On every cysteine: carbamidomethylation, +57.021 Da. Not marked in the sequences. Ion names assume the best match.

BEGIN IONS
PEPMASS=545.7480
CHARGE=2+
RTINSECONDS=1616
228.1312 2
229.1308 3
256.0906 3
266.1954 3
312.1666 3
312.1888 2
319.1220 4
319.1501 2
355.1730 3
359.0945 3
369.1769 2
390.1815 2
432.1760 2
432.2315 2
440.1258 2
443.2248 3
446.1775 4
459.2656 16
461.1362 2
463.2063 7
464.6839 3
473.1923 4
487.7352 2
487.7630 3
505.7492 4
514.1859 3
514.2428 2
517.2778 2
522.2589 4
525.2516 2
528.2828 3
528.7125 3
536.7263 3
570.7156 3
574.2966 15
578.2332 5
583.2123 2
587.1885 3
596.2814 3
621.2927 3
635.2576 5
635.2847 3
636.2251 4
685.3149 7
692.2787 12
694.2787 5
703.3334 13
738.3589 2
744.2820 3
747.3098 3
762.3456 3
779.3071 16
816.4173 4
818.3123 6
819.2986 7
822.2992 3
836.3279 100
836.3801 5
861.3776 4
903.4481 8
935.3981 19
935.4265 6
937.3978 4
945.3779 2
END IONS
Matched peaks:
y4 463.21
y5 578.23
y6 635.26
y7 692.28
y8 779.31
y9 836.33
y10 935.40
b3 312.19
y4-NH3 446.18
y9-H2O 818.31
y9-NH3 819.30
Call: (ac)-LVGSGGDCAGR
Reliability: 99%
Other contenders: -
Mods: acetylation on the N-terminus
Formula: C42H71N15O17S
Order not fixed by the main ion series: C8-R11

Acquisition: The protease used was trypsin. The instrument was timsTOF Pro.